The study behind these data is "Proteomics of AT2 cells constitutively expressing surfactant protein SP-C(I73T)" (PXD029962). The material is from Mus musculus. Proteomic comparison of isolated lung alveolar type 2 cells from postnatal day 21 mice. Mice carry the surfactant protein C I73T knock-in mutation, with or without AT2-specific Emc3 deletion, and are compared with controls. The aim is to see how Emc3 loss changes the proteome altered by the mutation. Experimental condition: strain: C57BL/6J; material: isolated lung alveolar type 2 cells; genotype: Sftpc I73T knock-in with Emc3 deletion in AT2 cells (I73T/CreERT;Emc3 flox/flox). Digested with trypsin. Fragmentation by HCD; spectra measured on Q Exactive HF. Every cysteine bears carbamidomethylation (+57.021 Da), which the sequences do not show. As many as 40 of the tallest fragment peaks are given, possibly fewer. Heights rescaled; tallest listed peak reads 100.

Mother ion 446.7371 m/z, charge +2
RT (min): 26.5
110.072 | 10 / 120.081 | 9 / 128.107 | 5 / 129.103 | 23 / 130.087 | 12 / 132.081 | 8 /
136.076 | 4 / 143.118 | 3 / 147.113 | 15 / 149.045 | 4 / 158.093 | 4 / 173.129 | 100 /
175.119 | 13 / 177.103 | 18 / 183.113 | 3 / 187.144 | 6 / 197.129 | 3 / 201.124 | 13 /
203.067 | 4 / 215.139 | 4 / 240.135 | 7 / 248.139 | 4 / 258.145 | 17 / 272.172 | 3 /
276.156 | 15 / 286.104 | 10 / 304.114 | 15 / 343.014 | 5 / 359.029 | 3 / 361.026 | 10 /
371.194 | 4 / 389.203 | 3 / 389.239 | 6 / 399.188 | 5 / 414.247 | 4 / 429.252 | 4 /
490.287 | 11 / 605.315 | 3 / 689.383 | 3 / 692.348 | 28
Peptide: SLSDTIEK
Assignment confidence: 0.98
Other contenders: n/a
Molecular formula: C37H65N9O16; Monoisotopic mass: 891.4549 Da; Error: +5.3 ppm; Bond coverage: 6 of 7; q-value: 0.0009; Neutral mass: 891.460 Da; Order taken from the database: S1-L2
Peak identities:
110.072 | 10 = ? / 120.081 | 9 = ? / 128.107 | 5 = ? / 129.103 | 23 = y1-H2O / 130.087 | 12 = y1-NH3 / 132.081 | 8 = ? /
136.076 | 4 = ? / 143.118 | 3 = ? / 147.113 | 15 = y1 / 149.045 | 4 = ? / 158.093 | 4 = ? / 173.129 | 100 = a2 /
175.119 | 13 = ? / 177.103 | 18 = ? / 183.113 | 3 = b2-H2O / 187.144 | 6 = int(TI-CO) / 197.129 | 3 = int(TI-H2O) / 201.124 | 13 = b2 /
203.067 | 4 = int(SD) / 215.139 | 4 = int(TI) / 240.135 | 7 = ? / 248.139 | 4 = ? / 258.145 | 17 = y2-H2O / 272.172 | 3 = ? /
276.156 | 15 = y2 / 286.104 | 10 = int(SDT-H2O) / 304.114 | 15 = int(SDT) / 343.014 | 5 = ? / 359.029 | 3 = ? / 361.026 | 10 = ? /
371.194 | 4 = ? / 389.203 | 3 = ? / 389.239 | 6 = y3 / 399.188 | 5 = ? / 414.247 | 4 = ? / 429.252 | 4 = ? /
490.287 | 11 = y4 / 605.315 | 3 = y5 / 689.383 | 3 = ? / 692.348 | 28 = y6